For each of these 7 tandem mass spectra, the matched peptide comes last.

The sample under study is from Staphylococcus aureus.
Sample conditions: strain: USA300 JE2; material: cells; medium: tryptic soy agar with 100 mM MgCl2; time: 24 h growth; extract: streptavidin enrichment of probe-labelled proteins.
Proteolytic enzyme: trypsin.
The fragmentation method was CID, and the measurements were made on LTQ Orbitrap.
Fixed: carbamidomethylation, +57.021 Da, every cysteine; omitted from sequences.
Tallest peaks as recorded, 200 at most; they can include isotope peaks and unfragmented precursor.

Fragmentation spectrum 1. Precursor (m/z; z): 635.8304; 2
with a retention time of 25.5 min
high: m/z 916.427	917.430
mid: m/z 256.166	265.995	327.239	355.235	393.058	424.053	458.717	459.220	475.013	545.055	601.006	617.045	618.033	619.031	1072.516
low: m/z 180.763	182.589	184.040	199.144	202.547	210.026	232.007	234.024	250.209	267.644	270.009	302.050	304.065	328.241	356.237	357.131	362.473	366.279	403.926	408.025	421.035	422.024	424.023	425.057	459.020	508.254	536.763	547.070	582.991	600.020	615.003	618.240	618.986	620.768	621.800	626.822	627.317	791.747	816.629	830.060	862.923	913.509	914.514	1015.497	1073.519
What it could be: {"VVGVPSDQWQR": "probable"}
Annotation: y7 916.427 | y7(2+) 458.717 | y8 1015.497 | y8(2+) 508.254 | y9 1072.516 | y9(2+) 536.763 | b2 199.144 | b3 256.166 | b4 355.235 | a4 327.239 | precursor-H2O(2+) 626.822 | a4 isotope 328.241 | b4 isotope 356.237 | y7(2+) isotope 459.220 | y7 isotope 917.430 | y9 isotope 1073.519

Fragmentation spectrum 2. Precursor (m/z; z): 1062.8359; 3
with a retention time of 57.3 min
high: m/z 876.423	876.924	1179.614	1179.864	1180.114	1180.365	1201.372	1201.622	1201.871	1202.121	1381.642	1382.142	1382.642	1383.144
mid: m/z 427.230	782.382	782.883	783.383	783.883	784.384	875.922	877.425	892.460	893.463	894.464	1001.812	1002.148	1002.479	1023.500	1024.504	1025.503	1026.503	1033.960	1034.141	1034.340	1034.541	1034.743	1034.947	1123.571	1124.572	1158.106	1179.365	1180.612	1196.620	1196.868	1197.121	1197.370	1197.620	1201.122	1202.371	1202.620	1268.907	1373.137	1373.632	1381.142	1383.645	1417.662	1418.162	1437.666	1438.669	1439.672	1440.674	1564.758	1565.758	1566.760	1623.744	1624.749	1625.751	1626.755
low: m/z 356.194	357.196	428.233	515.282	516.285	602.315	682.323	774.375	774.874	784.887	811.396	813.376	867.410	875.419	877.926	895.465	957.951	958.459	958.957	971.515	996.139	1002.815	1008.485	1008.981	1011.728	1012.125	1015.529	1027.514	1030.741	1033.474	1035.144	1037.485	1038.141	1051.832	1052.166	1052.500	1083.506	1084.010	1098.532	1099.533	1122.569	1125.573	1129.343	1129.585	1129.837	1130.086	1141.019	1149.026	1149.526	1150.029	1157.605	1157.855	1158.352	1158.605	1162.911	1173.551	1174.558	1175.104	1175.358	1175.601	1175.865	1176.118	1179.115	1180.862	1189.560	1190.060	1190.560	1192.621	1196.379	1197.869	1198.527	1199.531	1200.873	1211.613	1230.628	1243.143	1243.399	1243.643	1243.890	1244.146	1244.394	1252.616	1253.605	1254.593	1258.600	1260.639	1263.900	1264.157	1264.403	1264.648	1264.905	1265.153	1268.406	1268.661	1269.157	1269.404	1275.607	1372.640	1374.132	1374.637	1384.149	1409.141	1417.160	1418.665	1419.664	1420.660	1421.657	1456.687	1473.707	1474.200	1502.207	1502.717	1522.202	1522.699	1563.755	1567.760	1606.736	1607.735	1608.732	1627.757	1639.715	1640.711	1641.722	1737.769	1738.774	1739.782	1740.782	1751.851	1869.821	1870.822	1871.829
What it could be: {"NQLAPGTEGGFTTYWPTNEVMPIFDAAMK": "probable"}
Annotation: y6 682.323 | y8 892.460 | y9 1023.500 | y10 1122.569 | y14 1563.755 | y14(2+) 782.382 | y15(2+) 875.419 | b3 356.194 | b4 427.230 | b8 811.396 | b12 1173.551 | b14 1437.666 | b15 1623.744 | b3 isotope 357.196 | b4 isotope 428.233 | y9 isotope 1024.504 | y9 2nd isotope 1025.503 | y9 3rd isotope 1026.503

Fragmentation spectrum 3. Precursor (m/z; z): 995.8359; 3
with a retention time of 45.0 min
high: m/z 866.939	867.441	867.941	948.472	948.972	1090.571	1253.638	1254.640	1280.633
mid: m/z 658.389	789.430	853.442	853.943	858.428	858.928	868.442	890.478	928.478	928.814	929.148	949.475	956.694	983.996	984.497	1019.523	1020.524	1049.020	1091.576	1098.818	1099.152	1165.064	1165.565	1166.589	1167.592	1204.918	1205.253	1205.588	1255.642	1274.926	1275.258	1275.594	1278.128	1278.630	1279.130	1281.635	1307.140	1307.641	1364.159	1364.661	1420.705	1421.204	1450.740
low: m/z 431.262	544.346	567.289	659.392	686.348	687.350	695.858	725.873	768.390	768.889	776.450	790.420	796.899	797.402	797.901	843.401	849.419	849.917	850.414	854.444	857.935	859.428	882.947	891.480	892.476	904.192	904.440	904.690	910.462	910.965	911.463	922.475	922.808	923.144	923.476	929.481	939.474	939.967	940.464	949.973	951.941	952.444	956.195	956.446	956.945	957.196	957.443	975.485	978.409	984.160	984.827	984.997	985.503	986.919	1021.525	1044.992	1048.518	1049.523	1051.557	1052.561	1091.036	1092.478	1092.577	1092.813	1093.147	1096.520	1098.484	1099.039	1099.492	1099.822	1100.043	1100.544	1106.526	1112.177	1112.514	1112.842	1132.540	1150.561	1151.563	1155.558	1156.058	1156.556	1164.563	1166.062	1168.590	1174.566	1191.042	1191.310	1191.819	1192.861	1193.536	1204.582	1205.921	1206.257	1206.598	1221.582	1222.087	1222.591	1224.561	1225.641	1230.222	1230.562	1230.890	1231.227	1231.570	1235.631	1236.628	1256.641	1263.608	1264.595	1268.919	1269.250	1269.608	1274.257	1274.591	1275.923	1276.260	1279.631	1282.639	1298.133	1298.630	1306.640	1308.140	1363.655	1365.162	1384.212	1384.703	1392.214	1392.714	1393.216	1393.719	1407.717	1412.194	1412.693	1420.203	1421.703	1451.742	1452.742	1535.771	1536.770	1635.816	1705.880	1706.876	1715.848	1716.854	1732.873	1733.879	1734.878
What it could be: {"AMPIIIHGDAAYPGQGINFETMNLGNLK": "secure"}
Annotation: y4 431.262 | y5 544.346 | y6 658.389 | y7 789.430 | y8 890.478 | y10 1166.589 | y11 1280.633 | y13 1450.740 | y13(2+) 725.873 | y15 1635.816 | y16 1732.873 | y16(2+) 866.939 | y17(2+) 948.472 | y26(2+) 1392.214 | y26(3+) 928.478 | b7 776.450 | b11 1090.571 | b12 1253.638 | b14 1407.717 | b15 1535.771 | b15(2+) 768.390 | b16(2+) 796.899 | b17 1705.880 | b17(2+) 853.442 | b18(2+) 910.462 | b19(2+) 983.996 | b20(2+) 1048.518 | b21(2+) 1099.039 | b22(2+) 1164.563 | b23(2+) 1221.582 | b24(2+) 1278.128 | b25(2+) 1306.640 | b26(2+) 1363.655 | b27(2+) 1420.203 | y11-NH3 1263.608 | y16-NH3 1715.848 | y16-H2O(2+) 857.935 | y16-NH3(2+) 858.428 | y17-H2O(2+) 939.474 | y21-H2O(2+) 1096.520 | y22-H2O(2+) 1165.064 | y23-NH3(2+) 1222.087 | y24-NH3(2+) 1278.630 | b12-H2O 1235.631 | b19-NH3(2+) 975.485 | b22-H2O(2+) 1155.558 | b22-NH3(2+) 1156.058 | b24-NH3(2+) 1269.608 | b25-NH3(2+) 1298.133 | a12 1225.641 | int(PGQGIN) 567.289 | y6 isotope 659.392 | b15(2+) isotope 768.889 | b16(2+) isotope 797.402 | b16(2+) 2nd isotope 797.901 | b17(2+) isotope 853.943 | b17(2+) 2nd isotope 854.444 | y16-NH3(2+) isotope 858.928 | y16-NH3(2+) 2nd isotope 859.428 | y16(2+) isotope 867.441 | y16(2+) 2nd isotope 867.941 | y16(2+) 3rd isotope 868.442 | y8 isotope 891.480 | y8 2nd isotope 892.476 | b18(2+) isotope 910.965 | b18(2+) 2nd isotope 911.463 | y26(3+) isotope 928.814 | y26(3+) 2nd isotope 929.148 | y26(3+) 3rd isotope 929.481 | y17(2+) isotope 948.972 | y17(2+) 2nd isotope 949.475 | y17(2+) 3rd isotope 949.973 | b19(2+) isotope 984.497 | b19(2+) 2nd isotope 984.997 | b19(2+) 3rd isotope 985.503 | b20(2+) isotope 1049.020 | b20(2+) 2nd isotope 1049.523 | b11 isotope 1091.576 | b11 2nd isotope 1092.577 | b22-NH3(2+) isotope 1156.556 | y22-H2O(2+) isotope 1165.565 | y22-H2O(2+) 2nd isotope 1166.062 | y10 isotope 1167.592 | y10 2nd isotope 1168.590 | y23-NH3(2+) isotope 1222.591 | b12-H2O isotope 1236.628 | b12 isotope 1254.640 | b12 2nd isotope 1255.642 | b12 3rd isotope 1256.641 | y24-NH3(2+) isotope 1279.130 | y24-NH3(2+) 2nd isotope 1279.631 | y11 isotope 1281.635 | y11 2nd isotope 1282.639 | b25-NH3(2+) isotope 1298.630 | b25(2+) isotope 1307.140 | b25(2+) 2nd isotope 1307.641 | b25(2+) 3rd isotope 1308.140 | b26(2+) isotope 1364.159 | b26(2+) 2nd isotope 1364.661 | b26(2+) 3rd isotope 1365.162 | y26(2+) isotope 1392.714 | y26(2+) 2nd isotope 1393.216 | y26(2+) 3rd isotope 1393.719 | b27(2+) isotope 1420.705 | b27(2+) 2nd isotope 1421.204 | b27(2+) 3rd isotope 1421.703 | y13 isotope 1451.742 | y13 2nd isotope 1452.742 | b15 isotope 1536.770 | b17 isotope 1706.876 | y16-NH3 isotope 1716.854 | y16 isotope 1733.879 | y16 2nd isotope 1734.878

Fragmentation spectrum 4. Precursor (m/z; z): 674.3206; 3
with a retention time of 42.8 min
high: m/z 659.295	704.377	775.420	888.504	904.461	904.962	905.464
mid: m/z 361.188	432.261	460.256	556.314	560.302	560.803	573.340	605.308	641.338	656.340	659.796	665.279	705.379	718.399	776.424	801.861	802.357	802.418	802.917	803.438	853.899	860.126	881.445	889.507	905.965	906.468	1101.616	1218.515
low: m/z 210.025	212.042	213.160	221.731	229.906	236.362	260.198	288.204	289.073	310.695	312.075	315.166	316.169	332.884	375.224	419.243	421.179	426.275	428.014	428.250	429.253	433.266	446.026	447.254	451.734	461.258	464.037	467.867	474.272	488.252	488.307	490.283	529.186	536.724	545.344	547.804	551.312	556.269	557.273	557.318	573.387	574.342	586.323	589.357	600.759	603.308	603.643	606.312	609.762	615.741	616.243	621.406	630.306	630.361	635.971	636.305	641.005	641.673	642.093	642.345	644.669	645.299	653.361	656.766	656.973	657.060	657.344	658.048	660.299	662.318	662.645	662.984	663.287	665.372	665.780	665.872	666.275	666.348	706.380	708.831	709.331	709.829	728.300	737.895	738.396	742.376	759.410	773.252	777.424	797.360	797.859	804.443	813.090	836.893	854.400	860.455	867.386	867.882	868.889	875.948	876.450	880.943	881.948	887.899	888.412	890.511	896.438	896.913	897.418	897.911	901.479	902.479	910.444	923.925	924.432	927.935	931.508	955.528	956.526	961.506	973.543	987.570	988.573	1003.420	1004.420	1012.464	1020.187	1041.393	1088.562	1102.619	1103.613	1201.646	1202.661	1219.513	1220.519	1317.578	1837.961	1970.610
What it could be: {"NSIIDEEDSSQVVDAMLR": "secure"}
Annotation: y2 288.204 | y3 419.243 | y4 490.283 | y5 605.308 | y6 704.377 | y7 803.438 | y8 931.508 | y14(2+) 797.360 | y15(2+) 853.899 | y16(2+) 910.444 | y17(3+) 636.305 | b3 315.166 | b4 428.250 | b9 1003.420 | b11 1218.515 | b12 1317.578 | b3 isotope 316.169 | b4 isotope 429.253 | y5 isotope 606.312 | y6 isotope 705.379 | y6 2nd isotope 706.380 | y14(2+) isotope 797.859 | y7 isotope 804.443 | y15(2+) isotope 854.400 | b9 isotope 1004.420 | b11 isotope 1219.513 | b11 2nd isotope 1220.519

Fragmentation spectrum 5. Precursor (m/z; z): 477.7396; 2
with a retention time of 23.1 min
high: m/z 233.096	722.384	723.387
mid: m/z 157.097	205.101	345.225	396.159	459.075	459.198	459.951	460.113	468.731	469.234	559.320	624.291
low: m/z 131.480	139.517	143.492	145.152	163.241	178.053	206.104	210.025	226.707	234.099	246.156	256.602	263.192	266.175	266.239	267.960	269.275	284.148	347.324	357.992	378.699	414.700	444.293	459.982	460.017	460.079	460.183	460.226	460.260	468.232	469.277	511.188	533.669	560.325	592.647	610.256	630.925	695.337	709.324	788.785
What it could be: {"TMYDVVAR": "secure"}
Annotation: y2 246.156 | y3 345.225 | y4 444.293 | y5 559.320 | y6 722.384 | b2 233.096 | b3 396.159 | b4 511.188 | b5 610.256 | b6 709.324 | a2 205.101 | precursor-H2O(2+) 468.731 | a2 isotope 206.104 | b2 isotope 234.099 | precursor-H2O(2+) isotope 469.234 | y5 isotope 560.325 | y6 isotope 723.387

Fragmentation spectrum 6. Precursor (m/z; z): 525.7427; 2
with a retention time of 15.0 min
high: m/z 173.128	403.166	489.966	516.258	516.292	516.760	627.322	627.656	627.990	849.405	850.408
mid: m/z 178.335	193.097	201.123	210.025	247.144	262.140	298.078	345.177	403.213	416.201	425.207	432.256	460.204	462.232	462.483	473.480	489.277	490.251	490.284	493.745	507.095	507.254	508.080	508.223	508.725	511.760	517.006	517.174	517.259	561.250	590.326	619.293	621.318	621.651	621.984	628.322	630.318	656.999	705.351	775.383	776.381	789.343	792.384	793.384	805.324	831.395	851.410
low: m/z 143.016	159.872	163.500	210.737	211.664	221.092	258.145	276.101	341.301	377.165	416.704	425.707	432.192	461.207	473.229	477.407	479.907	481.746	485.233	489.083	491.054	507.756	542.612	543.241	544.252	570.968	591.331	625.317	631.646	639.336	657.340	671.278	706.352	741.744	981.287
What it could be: {"M(+15.99)QGVEIDDK": "probable"}
Annotation: y2 262.140 | y3 377.165 | y4 490.251 | y5 619.293 | y7 775.383 | b2 276.101 | b4 432.192 | b7 789.343 | y4-NH3 473.229 | precursor-CH4SO(2+) 493.745 | y7 isotope 776.381

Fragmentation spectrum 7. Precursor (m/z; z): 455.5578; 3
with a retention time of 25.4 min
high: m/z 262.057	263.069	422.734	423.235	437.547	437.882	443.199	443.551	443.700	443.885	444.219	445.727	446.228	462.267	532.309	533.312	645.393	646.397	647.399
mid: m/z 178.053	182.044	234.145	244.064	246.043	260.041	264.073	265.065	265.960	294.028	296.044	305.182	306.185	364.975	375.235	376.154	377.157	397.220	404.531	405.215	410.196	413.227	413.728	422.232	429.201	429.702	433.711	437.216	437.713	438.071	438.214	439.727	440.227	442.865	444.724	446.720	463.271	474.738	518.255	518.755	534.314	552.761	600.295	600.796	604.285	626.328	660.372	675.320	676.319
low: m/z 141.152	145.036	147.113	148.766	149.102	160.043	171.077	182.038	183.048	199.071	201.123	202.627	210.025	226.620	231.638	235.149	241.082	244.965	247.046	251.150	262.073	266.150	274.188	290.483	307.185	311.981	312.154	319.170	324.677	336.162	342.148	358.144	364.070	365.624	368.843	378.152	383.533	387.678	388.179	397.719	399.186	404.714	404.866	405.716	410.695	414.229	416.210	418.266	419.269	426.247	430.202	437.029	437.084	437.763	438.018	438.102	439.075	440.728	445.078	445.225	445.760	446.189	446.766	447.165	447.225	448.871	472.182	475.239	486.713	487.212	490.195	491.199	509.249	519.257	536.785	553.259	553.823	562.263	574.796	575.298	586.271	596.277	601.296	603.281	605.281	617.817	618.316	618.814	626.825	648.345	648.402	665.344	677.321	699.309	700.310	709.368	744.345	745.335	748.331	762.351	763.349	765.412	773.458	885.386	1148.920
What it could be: {"ESLSHYWSTVR": "secure"}
Annotation: y2 274.188 | y3 375.235 | y4 462.267 | y4(2+) 231.638 | y5 648.345 | y5(2+) 324.677 | y7(2+) 474.738 | y8(2+) 518.255 | y9(2+) 574.796 | y9(3+) 383.533 | y10(2+) 618.316 | y8-H2O(2+) 509.249 | b2-H2O 199.071 | b3-H2O 312.154 | b4-H2O 399.186 | b6-H2O 699.309 | b7-H2O 885.386 | b7-H2O(2+) 443.199 | b8-H2O(2+) 486.713 | b7-H2O(2+) isotope 443.700 | y4 isotope 463.271 | y7(2+) isotope 475.239 | b8-H2O(2+) isotope 487.212 | y8(2+) isotope 518.755 | y8(2+) 2nd isotope 519.257 | y9(2+) isotope 575.298 | y10(2+) isotope 618.814 | b6-H2O isotope 700.310